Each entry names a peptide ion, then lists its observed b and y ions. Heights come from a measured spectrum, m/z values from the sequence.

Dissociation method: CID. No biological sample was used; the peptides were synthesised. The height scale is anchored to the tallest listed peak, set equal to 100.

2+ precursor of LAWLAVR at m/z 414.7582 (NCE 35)
1) 175.119 | 3 <y1>
2) 185.128 | 30 <b2>
3) 274.187 | 8 <y2>
4) 322.698 | 56 <y5(2+)>
5) 345.224 | 37 <y3>
6) 358.216 | 1 <y6(2+)>
7) 371.208 | 21 <b3>
8) 458.309 | 32 <y4>
9) 484.292 | 17 <b4>
10) 555.329 | 6 <b5>
11) 644.388 | 100 <y5>
12) 654.397 | 3 <b6>
13) 715.425 | 7 <y6>

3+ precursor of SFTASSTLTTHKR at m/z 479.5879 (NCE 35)
1) 152.111 | 1 <y2(2+)>
2) 175.119 | 2 <y1>
3) 220.640 | 1 <y3(2+)>
4) 235.108 | 20 <b2>
5) 271.164 | 1 <y4(2+)>
6) 303.214 | 1 <y2>
7) 321.688 | 1 <y5(2+)>
8) 336.155 | 4 <b3>
9) 378.230 | 1 <y6(2+)>
10) 407.193 | 2 <b4>
11) 428.754 | 1 <y7(2+)>
12) 440.273 | 2 <y3>
13) 472.270 | 4 <y8(2+)>
14) 494.225 | 1 <b5>
15) 515.786 | 15 <y9(2+)>
16) 541.320 | 1 <y4>
17) 551.304 | 18 <y10(2+)>
18) 581.257 | 1 <b6>
19) 601.828 | 100 <y11(2+)>
20) 631.822 | 1 <b12(2+)>
21) 642.368 | 2 <y5>
22) 675.362 | 1 <y12(2+)>
23) 682.304 | 2 <b7>
24) 755.452 | 1 <y6>
25) 795.388 | 1 <b8>
26) 856.500 | 1 <y7>
27) 896.436 | 1 <b9>

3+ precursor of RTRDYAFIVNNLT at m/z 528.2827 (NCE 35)
1) 233.150 | 1 <y2>
2) 265.146 | 3 <b4(2+)>
3) 347.193 | 1 <y3>
4) 382.196 | 1 <b6(2+)>
5) 414.257 | 1 <b3>
6) 455.730 | 1 <b7(2+)>
7) 461.235 | 1 <y4>
8) 512.272 | 5 <b8(2+)>
9) 529.284 | 1 <b4>
10) 560.304 | 1 <y5>
11) 561.806 | 5 <b9(2+)>
12) 618.828 | 5 <b10(2+)>
13) 663.346 | 1 <y11(2+)>
14) 673.388 | 1 <y6>
15) 675.849 | 80 <b11(2+)>
16) 713.870 | 1 <y12(2+)>
17) 732.391 | 100 <b12(2+)>
18) 820.456 | 1 <y7>

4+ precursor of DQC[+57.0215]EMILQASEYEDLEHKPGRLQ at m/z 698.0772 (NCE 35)
1) 237.145 | 1 <y4(2+)>
2) 244.093 | 7 <b2>
3) 260.160 | 2 <y2>
4) 279.168 | 1 <y7(3+)>
5) 322.182 | 1 <y8(3+)>
6) 349.719 | 1 <y6(2+)>
7) 359.877 | 1 <y9(3+)>
8) 398.219 | 1 <y10(3+)>
9) 404.123 | 4 <b3>
10) 416.262 | 1 <y3>
11) 418.248 | 2 <y7(2+)>
12) 441.233 | 1 <y11(3+)>
13) 473.283 | 2 <y4>
14) 482.770 | 1 <y8(2+)>
15) 495.588 | 1 <y12(3+)>
16) 533.166 | 3 <b4>
17) 538.602 | 2 <y13(3+)>
18) 539.312 | 6 <y9(2+)>
19) 567.613 | 11 <y14(3+)>
20) 570.336 | 5 <y5>
21) 591.292 | 8 <y15(3+)>
22) 633.978 | 14 <y16(3+)>
23) 661.347 | 15 <y11(2+)>
24) 664.207 | 11 <b5>
25) 671.673 | 27 <y17(3+)>
26) 709.367 | 6 <y18(3+)>
27) 740.658 | 2 <b18(3+)>
28) 742.878 | 26 <y12(2+)>
29) 753.048 | 22 <y19(3+)>
30) 777.291 | 20 <b6>
31) 796.062 | 25 <y20(3+)>
32) 807.400 | 11 <y13(2+)>
33) 835.490 | 7 <y7>
34) 844.049 | 16 <b21(3+)>
35) 849.405 | 100 <y21(3+)>
36) 850.916 | 57 <y14(2+)>
37) 881.744 | 8 <b22(3+)>
38) 886.434 | 46 <y15(2+)>
39) 890.375 | 8 <b7>
40) 892.091 | 4 <y22(3+)>
41) 950.463 | 20 <y16(2+)>
42) 964.532 | 4 <y8>
43) 1007.005 | 18 <y17(2+)>
44) 1018.433 | 3 <b8>
45) 1063.547 | 5 <y18(2+)>
46) 1077.616 | 1 <y9>
47) 1089.470 | 1 <b9>
48) 1110.483 | 1 <b18(2+)>
49) 1129.068 | 2 <y19(2+)>
50) 1159.009 | 1 <b19(2+)>
51) 1176.502 | 1 <b10>
52) 1187.520 | 1 <b20(2+)>
53) 1192.643 | 1 <y10>
54) 1193.589 | 1 <y20(2+)>
55) 1265.570 | 1 <b21(2+)>
56) 1305.545 | 1 <b11>
57) 1468.608 | 1 <b12>

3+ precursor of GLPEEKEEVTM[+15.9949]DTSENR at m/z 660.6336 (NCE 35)
1) 253.122 | 1 <y4(2+)>
2) 268.166 | 1 <b3>
3) 289.162 | 4 <y2>
4) 361.159 | 1 <y6(2+)>
5) 392.198 | 1 <b7(2+)>
6) 397.208 | 1 <b4>
7) 418.204 | 7 <y3>
8) 434.677 | 5 <y7(2+)>
9) 456.719 | 2 <b8(2+)>
10) 485.201 | 25 <y8(2+)>
11) 505.237 | 13 <y4>
12) 506.253 | 7 <b9(2+)>
13) 526.251 | 3 <b5>
14) 534.735 | 8 <y9(2+)>
15) 556.777 | 9 <b10(2+)>
16) 606.284 | 11 <y5>
17) 630.295 | 14 <b11(2+)>
18) 654.346 | 3 <b6>
19) 687.808 | 6 <b12(2+)>
20) 721.311 | 14 <y6>
21) 727.825 | 4 <y12(2+)>
22) 738.332 | 18 <b13(2+)>
23) 781.848 | 7 <b14(2+)>
24) 783.388 | 2 <b7>
25) 792.346 | 7 <y13(2+)>
26) 846.369 | 9 <b15(2+)>
27) 856.868 | 5 <y14(2+)>
28) 868.346 | 9 <y7>
29) 903.391 | 5 <b16(2+)>
30) 905.394 | 100 <y15(2+)>
31) 912.431 | 4 <b8>
32) 969.394 | 4 <y8>
33) 1011.499 | 11 <b9>
34) 1068.463 | 1 <y9>
35) 1112.547 | 2 <b10>
36) 1259.582 | 1 <b11>

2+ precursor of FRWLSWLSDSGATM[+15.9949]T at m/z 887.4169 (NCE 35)
1) 267.101 | 4 <y2>
2) 304.177 | 5 <b2>
3) 368.149 | 14 <y3>
4) 439.186 | 2 <y4>
5) 490.256 | 4 <b3>
6) 495.271 | 1 <b7(2+)>
7) 496.207 | 6 <y5>
8) 583.239 | 18 <y6>
9) 596.301 | 1 <b9(2+)>
10) 603.340 | 36 <b4>
11) 668.328 | 3 <b11(2+)>
12) 690.372 | 29 <b5>
13) 698.266 | 15 <y7>
14) 703.846 | 3 <b12(2+)>
15) 754.370 | 9 <b13(2+)>
16) 785.298 | 63 <y8>
17) 813.883 | 11 <y14(2+)>
18) 827.888 | 67 <b14(2+)>
19) 876.452 | 25 <b6>
20) 898.382 | 17 <y9>
21) 989.536 | 100 <b7>
22) 1076.568 | 27 <b8>
23) 1084.462 | 21 <y10>
24) 1171.494 | 26 <y11>
25) 1191.595 | 32 <b9>
26) 1278.627 | 16 <b10>
27) 1284.578 | 4 <y12>
28) 1335.648 | 8 <b11>
29) 1406.685 | 29 <b12>
30) 1470.657 | 7 <y13>
31) 1507.733 | 17 <b13>

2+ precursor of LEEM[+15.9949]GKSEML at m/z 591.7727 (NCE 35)
1) 243.134 | 11 <b2>
2) 263.142 | 9 <y2>
3) 304.160 | 1 <y5(2+)>
4) 352.668 | 1 <b6(2+)>
5) 372.177 | 4 <b3>
6) 392.185 | 1 <y3>
7) 396.184 | 1 <b7(2+)>
8) 406.188 | 1 <y7(2+)>
9) 460.705 | 10 <b8(2+)>
10) 470.709 | 19 <y8(2+)>
11) 479.217 | 8 <y4>
12) 519.212 | 7 <b4>
13) 526.225 | 100 <b9(2+)>
14) 535.231 | 14 <y9(2+)>
15) 576.233 | 2 <b5>
16) 607.312 | 2 <y5>
17) 664.333 | 10 <y6>
18) 704.328 | 8 <b6>
19) 791.360 | 8 <b7>
20) 811.369 | 8 <y7>
21) 920.403 | 22 <b8>
22) 940.411 | 21 <y8>
23) 1051.443 | 13 <b9>
24) 1069.454 | 2 <y9>

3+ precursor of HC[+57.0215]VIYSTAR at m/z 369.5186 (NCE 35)
1) 174.106 | 2 <y3(2+)>
2) 175.119 | 21 <y1>
3) 199.086 | 28 <b3(2+)>
4) 217.622 | 15 <y4(2+)>
5) 246.156 | 11 <y2>
6) 255.628 | 100 <b4(2+)>
7) 299.153 | 76 <y5(2+)>
8) 337.160 | 74 <b5(2+)>
9) 347.204 | 35 <y3>
10) 355.695 | 11 <y6(2+)>
11) 380.676 | 23 <b6(2+)>
12) 397.165 | 36 <b3>
13) 405.229 | 1 <y7(2+)>
14) 431.200 | 13 <b7(2+)>
15) 434.236 | 84 <y4>
16) 485.245 | 8 <y8(2+)>
17) 510.249 | 83 <b4>
18) 597.299 | 80 <y5>
19) 673.313 | 14 <b5>
20) 710.383 | 1 <y6>
21) 760.345 | 1 <b6>

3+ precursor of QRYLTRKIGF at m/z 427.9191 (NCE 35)
1) 143.087 | 1 <b2(2+)>
2) 166.086 | 18 <y1>
3) 223.108 | 10 <y2>
4) 281.161 | 1 <b4(2+)>
5) 285.167 | 2 <b2>
6) 310.698 | 1 <y5(2+)>
7) 331.685 | 1 <b5(2+)>
8) 336.192 | 1 <y3>
9) 361.221 | 5 <y6(2+)>
10) 409.735 | 5 <b6(2+)>
11) 417.763 | 3 <y7(2+)>
12) 448.230 | 5 <b3>
13) 473.783 | 25 <b7(2+)>
14) 499.295 | 16 <y8(2+)>
15) 530.325 | 23 <b8(2+)>
16) 558.835 | 100 <b9(2+)>
17) 561.314 | 3 <b4>
18) 577.346 | 1 <y9(2+)>
19) 620.388 | 3 <y5>
20) 662.362 | 2 <b5>
21) 721.436 | 3 <y6>
22) 818.463 | 1 <b6>
23) 834.520 | 1 <y7>
24) 946.558 | 1 <b7>
25) 997.583 | 1 <y8>

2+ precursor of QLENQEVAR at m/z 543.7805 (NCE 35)
1) 175.119 | 17 <y1>
2) 242.150 | 13 <b2>
3) 246.156 | 100 <y2>
4) 301.666 | 1 <y5(2+)>
5) 345.224 | 57 <y3>
6) 358.688 | 8 <y6(2+)>
7) 371.193 | 7 <b3>
8) 423.209 | 14 <y7(2+)>
9) 474.267 | 62 <y4>
10) 479.751 | 10 <y8(2+)>
11) 602.326 | 31 <y5>
12) 613.294 | 3 <b5>
13) 716.369 | 44 <y6>
14) 742.337 | 3 <b6>
15) 841.405 | 7 <b7>
16) 845.411 | 47 <y7>
17) 912.442 | 6 <b8>
18) 958.495 | 4 <y8>

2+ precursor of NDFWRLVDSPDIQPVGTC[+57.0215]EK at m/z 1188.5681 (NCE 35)
1) 377.146 | 1 <b3>
2) 436.186 | 1 <y3>
3) 537.234 | 2 <y4>
4) 563.225 | 1 <b4>
5) 573.777 | 1 <y10(2+)>
6) 594.255 | 9 <y5>
7) 615.799 | 1 <b10(2+)>
8) 622.303 | 1 <y11(2+)>
9) 665.819 | 1 <y12(2+)>
10) 673.312 | 1 <b11(2+)>
11) 693.324 | 1 <y6>
12) 719.326 | 2 <b5>
13) 723.332 | 1 <y13(2+)>
14) 790.376 | 39 <y7>
15) 793.884 | 1 <b13(2+)>
16) 829.409 | 1 <y15(2+)>
17) 832.410 | 3 <b6>
18) 842.410 | 1 <b14(2+)>
19) 891.944 | 1 <b15(2+)>
20) 907.459 | 1 <y16(2+)>
21) 918.435 | 4 <y8>
22) 920.455 | 1 <b16(2+)>
23) 931.478 | 8 <b7>
24) 1000.499 | 2 <y17(2+)>
25) 1031.519 | 30 <y9>
26) 1046.505 | 100 <b8>
27) 1050.994 | 1 <b18(2+)>
28) 1115.515 | 2 <b19(2+)>
29) 1133.537 | 10 <b9>
30) 1146.546 | 5 <y10>
31) 1230.590 | 1 <b10>
32) 1243.599 | 10 <y11>
33) 1330.631 | 76 <y12>
34) 1345.617 | 27 <b11>
35) 1445.658 | 7 <y13>
36) 1458.701 | 10 <b12>
37) 1544.726 | 2 <y14>
38) 1586.760 | 28 <b13>
39) 1657.810 | 2 <y15>
40) 1683.812 | 1 <b14>
41) 1782.881 | 7 <b15>
42) 1813.911 | 1 <y16>
43) 1839.902 | 1 <b16>